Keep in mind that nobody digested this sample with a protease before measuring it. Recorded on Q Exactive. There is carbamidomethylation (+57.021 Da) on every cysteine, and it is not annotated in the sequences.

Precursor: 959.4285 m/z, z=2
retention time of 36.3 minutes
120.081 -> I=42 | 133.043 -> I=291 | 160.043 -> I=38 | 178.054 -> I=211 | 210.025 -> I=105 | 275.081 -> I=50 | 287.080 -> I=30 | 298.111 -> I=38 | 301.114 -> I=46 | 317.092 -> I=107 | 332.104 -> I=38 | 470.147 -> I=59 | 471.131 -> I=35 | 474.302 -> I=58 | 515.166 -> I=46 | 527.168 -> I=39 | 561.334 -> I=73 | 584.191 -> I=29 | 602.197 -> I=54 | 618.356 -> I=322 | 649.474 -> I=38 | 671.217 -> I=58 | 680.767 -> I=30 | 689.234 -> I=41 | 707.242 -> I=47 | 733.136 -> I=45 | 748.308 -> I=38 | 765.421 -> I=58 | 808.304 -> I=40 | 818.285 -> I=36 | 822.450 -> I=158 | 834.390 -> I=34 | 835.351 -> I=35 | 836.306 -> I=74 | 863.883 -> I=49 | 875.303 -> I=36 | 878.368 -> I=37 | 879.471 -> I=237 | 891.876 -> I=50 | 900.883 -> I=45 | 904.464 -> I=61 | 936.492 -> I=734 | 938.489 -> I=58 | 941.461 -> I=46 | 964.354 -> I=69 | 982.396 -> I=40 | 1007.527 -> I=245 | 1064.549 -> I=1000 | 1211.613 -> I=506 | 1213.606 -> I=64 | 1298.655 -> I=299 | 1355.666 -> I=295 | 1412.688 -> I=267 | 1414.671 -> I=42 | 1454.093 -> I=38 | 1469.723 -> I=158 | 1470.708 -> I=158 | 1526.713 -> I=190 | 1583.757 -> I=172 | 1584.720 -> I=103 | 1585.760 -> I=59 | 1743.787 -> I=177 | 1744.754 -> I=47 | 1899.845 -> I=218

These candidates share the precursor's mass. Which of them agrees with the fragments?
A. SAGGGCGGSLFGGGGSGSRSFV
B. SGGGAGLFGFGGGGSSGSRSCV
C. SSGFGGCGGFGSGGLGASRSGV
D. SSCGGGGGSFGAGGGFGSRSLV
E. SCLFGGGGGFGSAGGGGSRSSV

D

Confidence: 99%
Peaks accounted for: 120.08: imm(F) | 133.04: imm(C(cam)) | 275.08: CGG internal | 317.09: b3-H2O | 332.10: CGGG internal | 474.30: y4 | 561.33: y5 | 602.20: b8-H2O | 618.36: y6 | 689.23: b9-H2O | 707.24: b9 | 765.42: y7 | 822.45: y8 | 835.35: b20-H2O++ | 836.31: b10-H2O | 863.88: y20-NH3++ | 879.47: y9 | 891.88: b21-H2O++ | 900.88: b21++ | 936.49: y10 | 964.35: b12-H2O | 1007.53: y11 | 1064.55: y12 | 1211.61: y13 | 1298.66: y14 | 1355.67: y15 | 1412.69: y16 | 1469.72: y17 | 1526.71: y18 | 1583.76: y19 | 1743.79: y20